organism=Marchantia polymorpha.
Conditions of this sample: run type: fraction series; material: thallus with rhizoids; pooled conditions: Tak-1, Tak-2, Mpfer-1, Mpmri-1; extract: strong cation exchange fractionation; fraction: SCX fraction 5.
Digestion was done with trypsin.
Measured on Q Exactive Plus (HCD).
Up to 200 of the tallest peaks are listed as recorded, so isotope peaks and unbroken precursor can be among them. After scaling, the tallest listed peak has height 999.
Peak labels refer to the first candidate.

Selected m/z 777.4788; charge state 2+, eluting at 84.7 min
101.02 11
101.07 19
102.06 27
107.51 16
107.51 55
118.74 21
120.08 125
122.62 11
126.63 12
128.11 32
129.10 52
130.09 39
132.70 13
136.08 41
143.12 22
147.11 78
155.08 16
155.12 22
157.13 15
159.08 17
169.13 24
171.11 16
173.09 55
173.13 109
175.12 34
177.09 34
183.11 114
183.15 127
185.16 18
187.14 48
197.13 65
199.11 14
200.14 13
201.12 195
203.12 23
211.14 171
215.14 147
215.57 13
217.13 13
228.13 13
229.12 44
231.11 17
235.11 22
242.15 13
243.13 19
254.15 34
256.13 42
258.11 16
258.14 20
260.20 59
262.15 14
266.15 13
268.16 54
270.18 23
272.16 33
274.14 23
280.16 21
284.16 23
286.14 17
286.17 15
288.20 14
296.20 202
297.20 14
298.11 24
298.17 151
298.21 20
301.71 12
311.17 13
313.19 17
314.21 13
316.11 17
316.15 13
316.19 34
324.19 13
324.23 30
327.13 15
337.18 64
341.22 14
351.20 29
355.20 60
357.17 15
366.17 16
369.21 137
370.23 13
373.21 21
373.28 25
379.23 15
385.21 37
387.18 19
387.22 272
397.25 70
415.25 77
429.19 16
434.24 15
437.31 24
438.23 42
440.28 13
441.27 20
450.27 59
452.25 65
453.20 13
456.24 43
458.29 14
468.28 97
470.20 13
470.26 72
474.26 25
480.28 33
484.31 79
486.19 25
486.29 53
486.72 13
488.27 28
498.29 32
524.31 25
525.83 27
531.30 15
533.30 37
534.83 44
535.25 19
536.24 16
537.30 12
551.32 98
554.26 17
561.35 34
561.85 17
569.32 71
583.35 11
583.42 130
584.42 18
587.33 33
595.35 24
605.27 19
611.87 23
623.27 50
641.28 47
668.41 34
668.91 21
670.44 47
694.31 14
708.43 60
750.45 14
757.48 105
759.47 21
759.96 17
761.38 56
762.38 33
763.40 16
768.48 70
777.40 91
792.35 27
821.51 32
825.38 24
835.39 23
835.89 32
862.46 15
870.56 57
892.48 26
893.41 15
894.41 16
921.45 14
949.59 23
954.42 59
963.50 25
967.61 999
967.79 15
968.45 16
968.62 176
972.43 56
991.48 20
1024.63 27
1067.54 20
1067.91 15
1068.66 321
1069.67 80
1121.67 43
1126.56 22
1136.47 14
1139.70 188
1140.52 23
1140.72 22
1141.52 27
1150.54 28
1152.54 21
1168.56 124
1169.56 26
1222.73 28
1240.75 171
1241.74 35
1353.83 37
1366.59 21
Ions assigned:
y1	147.11
y2	260.20
y3	373.28
y5	583.42
y6	670.44
y7	757.48
y8	870.56
y9	967.61
y9++	484.31
y10	1068.66
y10++	534.83
y11	1139.70
y12	1240.75
y13	1353.83
b2	201.12
b3	314.21
b4	415.25
b5	486.29
b6	587.33
y1-H2O	129.10
y1-NH3	130.09
y10-H2O++	525.83
y11-H2O++	561.35
y12-H2O	1222.73
y12-H2O++	611.87
y13-H2O++	668.41
b2-H2O	183.11
b3-H2O	296.20
b4-H2O	397.25
b5-H2O	468.28
b6-H2O	569.32
a2	173.13
int(TA-H2O)	155.08
int(TP-CO)	171.11
int(TA)	173.09
int(PI-CO)	183.15
int(TL-CO)	187.14
int(TL-H2O)	197.13
int(TP)	199.11
int(PI)	211.14
int(TL)	215.14
int(TAT-H2O)	256.13
int(TAT)	274.14
int(PIS-H2O)	280.16
int(PIS)	298.17
int(TLT)	316.19
int(PII)	324.23
int(PISS)	385.21
int(PIIL)	437.31
int(PISSPI)	595.35
b3-H2O iso1	297.20
y11-H2O++ iso1	561.85
y13-H2O++ iso1	668.91
y9 iso1	968.62
Proposed peptide: VTLTATPISSPIILK
How sure: very strong, 99%
PTMs: none
Formula: C72H128N16O21
Calculated monoisotopic mass: 1552.9440 Da
Error: -0.6 ppm
Measured neutral mass: 1552.943 Da
Likely also present: DLHSTSPSFPVPLSA/2 at m/z 777.89, with y2 177.09, b2 229.12, b3 366.17, y4 387.22, b4 453.20, b5 554.26, y6 583.35, b6 641.28, b9 972.43, b11 1168.56